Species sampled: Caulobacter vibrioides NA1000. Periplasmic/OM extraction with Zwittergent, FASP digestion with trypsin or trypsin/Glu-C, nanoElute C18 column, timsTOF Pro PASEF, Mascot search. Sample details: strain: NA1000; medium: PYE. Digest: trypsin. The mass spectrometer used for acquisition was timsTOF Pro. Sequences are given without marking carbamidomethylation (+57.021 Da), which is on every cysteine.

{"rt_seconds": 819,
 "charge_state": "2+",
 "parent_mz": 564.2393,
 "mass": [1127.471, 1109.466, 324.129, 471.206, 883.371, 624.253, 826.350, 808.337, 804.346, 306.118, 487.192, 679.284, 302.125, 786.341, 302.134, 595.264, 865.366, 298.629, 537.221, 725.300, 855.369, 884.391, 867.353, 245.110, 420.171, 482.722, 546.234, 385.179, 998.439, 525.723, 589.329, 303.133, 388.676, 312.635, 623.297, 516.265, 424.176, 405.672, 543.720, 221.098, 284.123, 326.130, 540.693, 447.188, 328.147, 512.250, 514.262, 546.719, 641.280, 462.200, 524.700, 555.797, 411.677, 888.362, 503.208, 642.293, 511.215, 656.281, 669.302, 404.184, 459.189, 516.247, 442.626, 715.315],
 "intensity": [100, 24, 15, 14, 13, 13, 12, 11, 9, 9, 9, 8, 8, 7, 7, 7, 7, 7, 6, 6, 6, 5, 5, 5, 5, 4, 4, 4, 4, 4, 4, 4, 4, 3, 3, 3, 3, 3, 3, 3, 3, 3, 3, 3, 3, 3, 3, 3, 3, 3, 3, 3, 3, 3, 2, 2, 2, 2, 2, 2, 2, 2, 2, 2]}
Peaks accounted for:
245.110 y2 +PE
302.134 y3 +G
641.280 y6 +HTT
804.346 y7 +Y
471.206 y8 2+ +H
324.129 b3 +DAH
487.192 b4 +Y
624.253 b5 +H
312.635 b5 2+
725.300 b6 +T
826.350 b7 +T
883.371 b8 +G
284.123 y3-H2O
385.179 y4-H2O
786.341 y7-H2O
462.200 y8-H2O 2+
306.118 b3-H2O
808.337 b7-H2O
865.366 b8-H2O
855.369 a8
1127.471 parent
Possible identities: {"DAHYHTTGPE": "99%"}
Mass error: -3.5 ppm
Intensity explained: 60%
Cleavages seen: 7 of 9
Source protein: Cysteine synthase (CCNA_01493, A0A0H3C9I7)
Residues: 159-168
Observed mass: 1126.464 Da
Cleavage: one end was not made by the enzyme